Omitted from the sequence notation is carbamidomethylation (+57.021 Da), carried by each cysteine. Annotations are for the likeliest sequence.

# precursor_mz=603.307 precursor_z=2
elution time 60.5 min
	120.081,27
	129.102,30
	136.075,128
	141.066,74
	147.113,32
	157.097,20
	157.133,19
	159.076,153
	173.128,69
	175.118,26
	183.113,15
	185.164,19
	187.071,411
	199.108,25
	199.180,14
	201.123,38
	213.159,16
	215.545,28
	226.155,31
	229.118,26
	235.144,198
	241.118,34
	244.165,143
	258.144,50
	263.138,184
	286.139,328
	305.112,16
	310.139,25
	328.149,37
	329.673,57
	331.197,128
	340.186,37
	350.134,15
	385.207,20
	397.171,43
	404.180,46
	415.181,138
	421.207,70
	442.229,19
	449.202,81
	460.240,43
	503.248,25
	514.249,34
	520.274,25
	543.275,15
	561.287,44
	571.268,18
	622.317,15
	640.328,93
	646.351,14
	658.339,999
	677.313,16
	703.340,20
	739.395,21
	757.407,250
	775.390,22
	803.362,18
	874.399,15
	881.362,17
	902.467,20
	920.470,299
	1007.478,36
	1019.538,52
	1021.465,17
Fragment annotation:
y1: 147.11
y2: 244.17
y3: 331.20
y4: 460.24
y5: 561.29
y6: 658.34
y6^2: 329.67
y7: 757.41
y8: 920.47
y9: 1019.54
b2: 187.07
b3: 286.14
b4: 449.20
y1-H2O: 129.10
y2-H2O: 226.16
y4-H2O: 442.23
y5-H2O: 543.28
y6-H2O: 640.33
y7-H2O: 739.40
y8-H2O: 902.47
a2: 159.08
a3: 258.14
a4: 421.21
internal PT: 199.11
internal EV-CO: 201.12
internal EV: 229.12
internal VY-CO: 235.14
internal VY: 263.14
internal PTE-H2O: 310.14
internal PTE: 328.15
internal PTES: 415.18
imm(Y): 136.08
Putative IDs:
  GEVYVPTESPK (prob. 0.99)
Formula: C54H84N12O19
Monoisotopic mass: 1204.5976 Da
Matched intensity: 83%
Cleavages seen: 9 of 10
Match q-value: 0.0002
Order not shown by the fragments: G1-E2

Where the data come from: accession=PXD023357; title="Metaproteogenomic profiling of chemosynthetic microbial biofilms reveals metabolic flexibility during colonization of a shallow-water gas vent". Experimental condition: organism: microbial mat metagenome (Epsilon- and Gammaproteobacteria); material: filamentous microbial biofilm; setting: shallow-water marine gas vent, about 3 m depth; extract: total protein, Laemmli buffer and urea, in-gel trypsin digest; method: label-free nanoLC-MS/MS, C18, Q Exactive HF, data-dependent acquisition. The sample was digested using trypsin.